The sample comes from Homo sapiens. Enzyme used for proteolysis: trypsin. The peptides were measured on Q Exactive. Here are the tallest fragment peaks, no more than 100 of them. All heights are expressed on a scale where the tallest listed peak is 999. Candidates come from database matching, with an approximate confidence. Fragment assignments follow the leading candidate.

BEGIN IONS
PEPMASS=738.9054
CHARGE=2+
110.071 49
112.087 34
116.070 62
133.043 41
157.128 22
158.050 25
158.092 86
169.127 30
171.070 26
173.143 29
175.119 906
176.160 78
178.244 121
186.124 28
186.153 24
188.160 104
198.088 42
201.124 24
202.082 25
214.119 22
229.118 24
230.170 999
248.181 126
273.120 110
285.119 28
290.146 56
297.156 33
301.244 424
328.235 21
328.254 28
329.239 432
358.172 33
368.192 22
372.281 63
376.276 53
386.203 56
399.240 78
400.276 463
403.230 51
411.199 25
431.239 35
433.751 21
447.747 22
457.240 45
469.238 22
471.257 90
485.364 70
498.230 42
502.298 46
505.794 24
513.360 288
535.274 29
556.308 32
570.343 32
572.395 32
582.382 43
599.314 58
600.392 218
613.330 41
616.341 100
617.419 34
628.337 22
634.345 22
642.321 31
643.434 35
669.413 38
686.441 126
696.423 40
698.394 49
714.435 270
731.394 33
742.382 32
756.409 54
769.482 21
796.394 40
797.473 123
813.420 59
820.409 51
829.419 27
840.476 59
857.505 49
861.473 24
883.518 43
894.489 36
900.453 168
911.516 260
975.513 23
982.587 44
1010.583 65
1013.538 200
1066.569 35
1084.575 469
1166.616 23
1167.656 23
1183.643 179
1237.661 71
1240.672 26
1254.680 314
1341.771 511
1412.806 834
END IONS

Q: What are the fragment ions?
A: 175.12 is y1, 290.15 is y2, 403.23 is y3, 502.30 is y4, 616.34 is y5, 329.24 is b1, 400.28 is b2, 513.36 is b3, 600.39 is b4, 714.44 is b5, 861.47 is b6, 975.51 is b7, 158.09 is y1-NH3, 273.12 is y2-NH3, 386.20 is y3-NH3, 599.31 is y5-NH3, 813.42 is y7-CH4SO, 900.45 is y8-CH4SO, 1013.54 is y9-CH4SO, 1084.58 is y10-CH4SO, 582.38 is b4-H2O, 696.42 is b5-H2O, 797.47 is b6-CH4SO, 911.52 is b7-CH4SO, 1010.58 is b8-CH4SO, 301.24 is a1, 372.28 is a2, 485.36 is a3, 572.40 is a4, 686.44 is a5, 112.09 is R-NH3 immonium, 230.17 is cleaved tag

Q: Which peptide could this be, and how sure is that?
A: (tmt)-VALSNM(ox)NVIDR
P(correct): 99%
Runners-up: none close

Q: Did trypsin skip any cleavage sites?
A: No, none.